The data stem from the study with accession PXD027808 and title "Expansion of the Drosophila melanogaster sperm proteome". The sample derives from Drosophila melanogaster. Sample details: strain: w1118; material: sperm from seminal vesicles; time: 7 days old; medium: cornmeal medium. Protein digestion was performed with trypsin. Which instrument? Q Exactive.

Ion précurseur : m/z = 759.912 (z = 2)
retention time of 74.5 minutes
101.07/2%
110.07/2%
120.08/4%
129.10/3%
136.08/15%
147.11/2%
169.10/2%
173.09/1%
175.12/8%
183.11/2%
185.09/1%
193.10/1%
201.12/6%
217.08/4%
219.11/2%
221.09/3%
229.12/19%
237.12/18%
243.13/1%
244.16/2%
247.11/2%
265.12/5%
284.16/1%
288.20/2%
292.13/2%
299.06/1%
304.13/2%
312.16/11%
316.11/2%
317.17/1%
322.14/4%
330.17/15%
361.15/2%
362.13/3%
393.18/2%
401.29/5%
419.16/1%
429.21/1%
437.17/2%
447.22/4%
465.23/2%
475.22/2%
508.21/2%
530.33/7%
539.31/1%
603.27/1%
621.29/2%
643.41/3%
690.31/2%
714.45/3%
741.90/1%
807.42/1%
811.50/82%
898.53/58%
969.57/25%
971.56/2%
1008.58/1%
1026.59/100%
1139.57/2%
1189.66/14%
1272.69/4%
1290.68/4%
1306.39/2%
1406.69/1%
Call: LDTYGASPAIELLR
Probability correct: 0.99
Also possible: none in contention
PTMs: none | Matched intensity: 88% | Bond coverage: 12 of 13 | Organism: Drosophila melanogaster | Neutral mass: 1517.809 Da | Residues whose order the peaks leave open: L1-D2
Labelled peaks: 136.08 imm. Y, 169.10 int PA, 175.12 y1, 185.09 int SP, 193.10 int YG-CO, 201.12 a2, 217.08 int DT, 221.09 int YG, 229.12 b2, 237.12 int TY-CO, 243.13 int IE, 247.11 int TY-H2O, 265.12 int TY, 288.20 y2, 292.13 int YGA, 304.13 int TYG-H2O, 312.16 b3-H2O, 322.14 int TYG, 330.17 b3, 393.18 int TYGA, 401.29 y3, 437.17 int DTYG, 475.22 b4-H2O, 530.33 y4, 603.27 b6-H2O, 621.29 b6, 643.41 y5, 690.31 b7-H2O, 714.45 y6, 811.50 y7, 898.53 y8, 969.57 y9, 1008.58 y10-H2O, 1026.59 y10, 1189.66 y11, 1272.69 y12-H2O